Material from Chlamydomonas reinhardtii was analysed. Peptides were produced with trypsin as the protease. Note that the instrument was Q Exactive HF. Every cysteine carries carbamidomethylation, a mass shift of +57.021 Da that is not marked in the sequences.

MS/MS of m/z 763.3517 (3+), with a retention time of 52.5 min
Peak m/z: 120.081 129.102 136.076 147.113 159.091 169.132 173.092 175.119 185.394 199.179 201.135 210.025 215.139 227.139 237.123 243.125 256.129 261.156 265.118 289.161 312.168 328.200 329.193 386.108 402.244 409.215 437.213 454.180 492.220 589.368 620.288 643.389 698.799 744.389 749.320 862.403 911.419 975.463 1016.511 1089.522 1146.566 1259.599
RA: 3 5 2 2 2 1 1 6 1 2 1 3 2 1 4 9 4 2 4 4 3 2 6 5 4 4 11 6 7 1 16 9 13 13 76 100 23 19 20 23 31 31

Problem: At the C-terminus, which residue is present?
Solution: Arginine, R.

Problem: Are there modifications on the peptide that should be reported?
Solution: Yes. Modification entry: dioxidation on M16.

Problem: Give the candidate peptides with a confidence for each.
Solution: DALHPTEFCQNLLEQM[Dioxidation]GPR, probability 90%

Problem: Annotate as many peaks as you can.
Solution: 862.403 y7; 749.320 y6; 1089.522 y9; 911.419 b8; 620.288 y5; 437.213 b4; 492.220 y4; 175.119 y1; 329.193 y3; 409.215 a4; 120.081 Imm-F; 312.168 y3-NH3

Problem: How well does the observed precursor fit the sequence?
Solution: The error is -1.3 ppm, given a calculated m/z of 763.3527.

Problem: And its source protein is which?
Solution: ADP,ATP carrier protein (CHLRE_08g358526v5, A8JID6), residues 182 to 200.

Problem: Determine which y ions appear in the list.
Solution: y1, y3, y4, y5, y6, y7 and y9.

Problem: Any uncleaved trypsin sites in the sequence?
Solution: No missed cleavages.